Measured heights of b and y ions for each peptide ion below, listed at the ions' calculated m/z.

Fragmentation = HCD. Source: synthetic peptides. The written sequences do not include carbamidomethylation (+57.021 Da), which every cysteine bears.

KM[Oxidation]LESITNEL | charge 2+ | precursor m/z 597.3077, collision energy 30
• 132.102 (28%) (y1)
• 261.145 (11%) (y2)
• 276.138 (9%) (b2)
• 303.152 (2%) (b5²⁺)
• 375.187 (10%) (y3)
• 389.222 (13%) (b3)
• 410.218 (14%) (b7²⁺)
• 467.239 (8%) (b8²⁺)
• 476.235 (11%) (y4)
• 518.264 (29%) (b4)
• 531.760 (41%) (b9²⁺)
• 589.319 (4%) (y5)
• 605.296 (46%) (b5)
• 718.380 (100%) (b6)
• 819.428 (55%) (b7)
• 933.471 (64%) (b8)
• 1062.514 (24%) (b9)

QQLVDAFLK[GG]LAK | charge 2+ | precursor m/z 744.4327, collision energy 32
• 147.113 (19%) (y1)
• 218.150 (14%) (y2)
• 257.124 (35%) (b2)
• 331.234 (15%) (y3)
• 370.208 (19%) (b3)
• 559.832 (4%) (y9²⁺)
• 573.372 (26%) (y4)
• 616.374 (4%) (y10²⁺)
• 671.380 (4%) (b11²⁺)
• 686.456 (22%) (y5)
• 833.524 (28%) (y6)
• 904.561 (40%) (y7)
• 1019.588 (100%) (y8)
• 1118.657 (61%) (y9)
• 1231.741 (47%) (y10)

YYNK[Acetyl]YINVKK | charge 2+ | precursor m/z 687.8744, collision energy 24
• 147.113 (24%) (y1)
• 275.208 (28%) (y2)
• 327.134 (33%) (b2)
• 374.276 (10%) (y3)
• 441.177 (14%) (b3)
• 467.790 (4%) (y7²⁺)
• 488.319 (34%) (y4)
• 524.811 (93%) (y8²⁺)
• 601.403 (30%) (y5)
• 606.343 (62%) (y9²⁺)
• 611.282 (29%) (b4)
• 764.466 (64%) (y6)
• 774.346 (9%) (b5)
• 887.430 (9%) (b6)
• 934.572 (34%) (y7)
• 1001.473 (5%) (b7)
• 1048.615 (100%) (y8)
• 1100.541 (23%) (b8)
• 1211.678 (10%) (y9)
• 1228.636 (2%) (b9)

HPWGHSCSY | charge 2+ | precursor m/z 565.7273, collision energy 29
• 182.081 (26%) (y1)
• 235.119 (89%) (b2)
• 269.113 (42%) (y2)
• 308.143 (13%) (b5²⁺)
• 351.659 (22%) (b6²⁺)
• 429.144 (27%) (y3)
• 431.674 (51%) (b7²⁺)
• 475.190 (32%) (b8²⁺)
• 478.220 (20%) (b4)
• 497.198 (74%) (y8²⁺)
• 516.176 (12%) (y4)
• 615.279 (23%) (b5)
• 653.235 (12%) (y5)
• 702.311 (15%) (b6)
• 710.256 (31%) (y6)
• 896.336 (41%) (y7)
• 993.388 (100%) (y8)

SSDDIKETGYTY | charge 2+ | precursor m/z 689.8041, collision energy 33
• 175.071 (28%) (b2)
• 182.081 (100%) (y1)
• 283.129 (95%) (y2)
• 290.098 (11%) (b3)
• 405.125 (59%) (b4)
• 446.192 (1%) (y3)
• 518.209 (15%) (b5)
• 599.267 (3%) (b11²⁺)
• 646.304 (5%) (b6)
• 775.347 (11%) (b7)
• 861.399 (15%) (y7)
• 876.395 (9%) (b8)
• 933.416 (21%) (b9)
• 974.483 (4%) (y8)
• 1089.510 (2%) (y9)
• 1096.479 (11%) (b10)
• 1197.527 (3%) (b11)
• 1204.537 (3%) (y10)

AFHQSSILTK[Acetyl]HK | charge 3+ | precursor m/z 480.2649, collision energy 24
• 147.113 (8%) (y1)
• 219.113 (8%) (b2)
• 278.166 (12%) (y4²⁺)
• 284.172 (14%) (y2)
• 329.651 (7%) (b6²⁺)
• 334.708 (40%) (y5²⁺)
• 356.172 (15%) (b3)
• 386.193 (5%) (b7²⁺)
• 391.250 (8%) (y6²⁺)
• 434.766 (2%) (y7²⁺)
• 442.735 (3%) (b8²⁺)
• 454.277 (21%) (y3)
• 478.282 (9%) (y8²⁺)
• 484.230 (7%) (b4)
• 493.259 (3%) (b9²⁺)
• 542.311 (19%) (y9²⁺)
• 555.325 (100%) (y4)
• 571.262 (6%) (b5)
• 610.841 (84%) (y10²⁺)
• 646.841 (6%) (b11²⁺)
• 658.294 (43%) (b6)
• 668.409 (79%) (y5)
• 684.375 (4%) (y11²⁺)
• 771.378 (34%) (b7)
• 781.493 (7%) (y6)
• 868.525 (3%) (y7)
• 884.462 (6%) (b8)
• 955.557 (4%) (y8)
• 985.510 (1%) (b9)

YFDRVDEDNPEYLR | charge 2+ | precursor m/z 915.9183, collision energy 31
• 175.119 (27%) (y1)
• 288.203 (5%) (y2)
• 311.139 (6%) (b2)
• 426.166 (2%) (b3)
• 451.266 (23%) (y3)
• 577.741 (4%) (b9²⁺)
• 580.309 (1%) (y4)
• 582.267 (10%) (b4)
• 626.267 (2%) (b10²⁺)
• 677.362 (18%) (y5)
• 681.336 (1%) (b5)
• 690.789 (6%) (b11²⁺)
• 703.339 (72%) (y11²⁺)
• 760.852 (11%) (y12²⁺)
• 791.405 (100%) (y6)
• 796.362 (42%) (b6)
• 906.432 (15%) (y7)
• 925.405 (8%) (b7)
• 1035.474 (38%) (y8)
• 1040.432 (88%) (b8)
• 1150.501 (21%) (y9)
• 1154.475 (21%) (b9)
• 1249.570 (14%) (y10)
• 1380.570 (18%) (b11)
• 1543.634 (6%) (b12)
• 1656.718 (6%) (b13)

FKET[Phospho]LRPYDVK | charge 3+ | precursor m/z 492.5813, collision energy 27
• 147.113 (27%) (y1)
• 246.181 (100%) (y2)
• 276.171 (13%) (b2)
• 389.216 (4%) (y6²⁺)
• 405.213 (6%) (b3)
• 428.210 (11%) (b6²⁺)
• 445.758 (23%) (y7²⁺)
• 586.227 (4%) (b4)
• 600.787 (19%) (y9²⁺)
• 615.781 (73%) (b9²⁺)
• 621.324 (14%) (y5)
• 664.834 (13%) (y10²⁺)
• 855.412 (3%) (b6)

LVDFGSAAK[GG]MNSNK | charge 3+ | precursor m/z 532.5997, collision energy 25
• 147.113 (3%) (y1)
• 213.160 (25%) (b2)
• 261.156 (3%) (y2)
• 328.187 (7%) (b3)
• 348.188 (4%) (y3)
• 418.208 (3%) (y6²⁺)
• 453.727 (4%) (y7²⁺)
• 462.231 (9%) (y4)
• 489.245 (4%) (y8²⁺)
• 561.272 (19%) (y10²⁺)
• 593.271 (14%) (y5)
• 619.309 (1%) (b6)
• 634.806 (22%) (y11²⁺)
• 690.346 (3%) (b7)
• 692.320 (100%) (y12²⁺)
• 741.854 (26%) (y13²⁺)
• 761.383 (1%) (b8)
• 835.409 (11%) (y6)
• 906.446 (12%) (y7)
• 977.483 (7%) (y8)
• 1064.515 (3%) (y9)
• 1121.537 (6%) (y10)

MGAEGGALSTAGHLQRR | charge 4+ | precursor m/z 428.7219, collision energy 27
• 175.119 (2%) (y1)
• 189.069 (2%) (b2)
• 260.106 (2%) (b3)
• 313.514 (2%) (y8³⁺)
• 342.525 (3%) (y9³⁺)
• 380.220 (1%) (y10³⁺)
• 383.725 (7%) (y6²⁺)
• 389.149 (1%) (b4)
• 419.244 (18%) (y7²⁺)
• 446.170 (1%) (b5)
• 469.768 (28%) (y8²⁺)
• 503.192 (4%) (b6)
• 513.284 (100%) (y9²⁺)
• 569.826 (18%) (y10²⁺)
• 574.229 (14%) (b7)
• 605.344 (2%) (y11²⁺)
• 633.855 (3%) (y12²⁺)
• 662.366 (11%) (y13²⁺)
• 687.313 (2%) (b8)
• 726.887 (4%) (y14²⁺)

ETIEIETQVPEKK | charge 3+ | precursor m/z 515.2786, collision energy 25
• 147.113 (3%) (y1)
• 231.098 (7%) (b2)
• 251.155 (5%) (y4²⁺)
• 275.208 (10%) (y2)
• 300.689 (1%) (y5²⁺)
• 344.182 (2%) (b3)
• 364.719 (1%) (y6²⁺)
• 415.243 (15%) (y7²⁺)
• 473.224 (1%) (b4)
• 479.764 (54%) (y8²⁺)
• 501.303 (27%) (y4)
• 536.306 (83%) (y9²⁺)
• 600.372 (6%) (y5)
• 600.827 (100%) (y10²⁺)
• 657.369 (33%) (y11²⁺)
• 707.893 (3%) (y12²⁺)
• 728.430 (3%) (y6)
• 829.478 (5%) (y7)
• 958.520 (4%) (y8)
• 1071.604 (1%) (y9)

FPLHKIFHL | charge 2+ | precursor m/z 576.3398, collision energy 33
• 132.102 (8%) (y1)
• 245.128 (48%) (b2)
• 269.161 (51%) (y2)
• 358.213 (13%) (b3)
• 397.737 (54%) (y6²⁺)
• 416.229 (24%) (y3)
• 454.279 (16%) (y7²⁺)
• 495.271 (14%) (b4)
• 502.806 (100%) (y8²⁺)
• 510.793 (47%) (b8²⁺)
• 529.313 (15%) (y4)
• 623.366 (10%) (b5)
• 657.408 (41%) (y5)
• 736.450 (14%) (b6)
• 794.467 (66%) (y6)
• 883.519 (14%) (b7)
• 907.551 (44%) (y7)
• 1004.604 (9%) (y8)

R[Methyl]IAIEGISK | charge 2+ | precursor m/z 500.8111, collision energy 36
• 147.113 (31%) (y1)
• 234.145 (71%) (y2)
• 299.190 (6%) (b5²⁺)
• 327.700 (3%) (b6²⁺)
• 347.229 (3%) (y3)
• 355.245 (7%) (b3)
• 404.250 (8%) (y4)
• 427.758 (2%) (b8²⁺)
• 468.329 (18%) (b4)
• 533.293 (2%) (y5)
• 597.372 (25%) (b5)
• 654.393 (100%) (b6)
• 717.414 (3%) (y7)
• 767.477 (38%) (b7)
• 830.498 (1%) (y8)
• 854.509 (16%) (b8)

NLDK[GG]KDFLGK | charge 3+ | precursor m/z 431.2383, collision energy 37
• 147.113 (29%) (y1)
• 204.134 (100%) (y2)
• 228.134 (4%) (b2)
• 232.647 (1%) (y4²⁺)
• 317.218 (30%) (y3)
• 343.161 (2%) (b3)
• 354.208 (2%) (y6²⁺)
• 464.287 (22%) (y4)
• 475.277 (7%) (y7²⁺)
• 532.790 (13%) (y8²⁺)
• 579.314 (26%) (y5)
• 707.409 (7%) (y6)
• 1064.573 (3%) (y8)